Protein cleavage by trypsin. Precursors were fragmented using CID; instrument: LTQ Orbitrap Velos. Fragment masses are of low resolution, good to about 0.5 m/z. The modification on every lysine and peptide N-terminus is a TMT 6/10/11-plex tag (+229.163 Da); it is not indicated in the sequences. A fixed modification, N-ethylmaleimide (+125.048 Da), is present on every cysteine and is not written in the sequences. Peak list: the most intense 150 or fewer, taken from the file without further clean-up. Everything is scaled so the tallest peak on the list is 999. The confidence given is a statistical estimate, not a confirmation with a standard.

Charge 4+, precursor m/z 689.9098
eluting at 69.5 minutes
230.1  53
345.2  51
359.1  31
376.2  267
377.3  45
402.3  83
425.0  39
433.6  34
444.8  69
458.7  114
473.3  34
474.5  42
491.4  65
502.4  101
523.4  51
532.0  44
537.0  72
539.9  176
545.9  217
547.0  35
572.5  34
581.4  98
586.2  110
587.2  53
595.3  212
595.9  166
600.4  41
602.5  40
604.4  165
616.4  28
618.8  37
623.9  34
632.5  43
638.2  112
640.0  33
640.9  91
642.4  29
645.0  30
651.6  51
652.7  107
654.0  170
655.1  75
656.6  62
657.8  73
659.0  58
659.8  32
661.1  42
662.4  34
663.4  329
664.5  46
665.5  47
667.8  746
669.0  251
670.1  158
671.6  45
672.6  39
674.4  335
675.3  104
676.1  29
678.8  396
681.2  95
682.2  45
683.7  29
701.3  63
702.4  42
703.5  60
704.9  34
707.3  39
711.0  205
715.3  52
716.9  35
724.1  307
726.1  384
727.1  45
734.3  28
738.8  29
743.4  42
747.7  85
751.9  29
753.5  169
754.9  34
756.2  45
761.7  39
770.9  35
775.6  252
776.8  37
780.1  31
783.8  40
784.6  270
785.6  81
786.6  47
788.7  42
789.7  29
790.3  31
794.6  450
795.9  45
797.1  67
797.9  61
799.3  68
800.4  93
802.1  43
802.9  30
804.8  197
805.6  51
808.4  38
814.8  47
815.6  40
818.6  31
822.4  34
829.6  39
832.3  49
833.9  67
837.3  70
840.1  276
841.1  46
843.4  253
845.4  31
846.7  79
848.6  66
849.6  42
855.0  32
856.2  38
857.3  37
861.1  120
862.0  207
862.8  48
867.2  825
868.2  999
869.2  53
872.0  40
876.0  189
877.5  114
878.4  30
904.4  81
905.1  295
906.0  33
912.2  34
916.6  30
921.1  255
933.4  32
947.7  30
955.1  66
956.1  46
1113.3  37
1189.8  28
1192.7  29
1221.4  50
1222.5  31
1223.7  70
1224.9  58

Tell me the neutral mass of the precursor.
Evaluating 4 × (m/z − 1.00728) gives 2755.610 Da.

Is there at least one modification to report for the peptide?
Negative.

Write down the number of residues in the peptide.
It contains 16 residues.

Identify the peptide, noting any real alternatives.
DKTLSSVFNVEMVKDK - 99%

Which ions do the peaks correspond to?
| m/z | ion |
|---|---|
| 345.2 | b1+ |
| 376.2 | y1+ |
| 377.3 | y1+ isotope |
| 402.3 | b3++ |
| 458.7 | b4++ |
| 491.4 | y2+ |
| 502.4 | b5++ |
| 539.9 | y5++ |
| 545.9 | b6++ |
| 604.4 | y6++ |
| 654.0 | y7++ |
| 674.4 | a2+ |
| 711.0 | y8++ |
| 726.1 | b9++ |
| 784.6 | y9++ |
| 794.6 | b15+++ |
| 840.1 | b11++ |
| 848.6 | y3+ |
| 849.6 | y3+ isotope |
| 877.5 | y11++ |
| 916.6 | b4+ |
| 921.1 | y12++ |
| 947.7 | y4+ |

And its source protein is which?
ATP synthase mitochondrial F1 complex assembly factor 1 (Atpaf1, Q811I0), residues 137 to 152.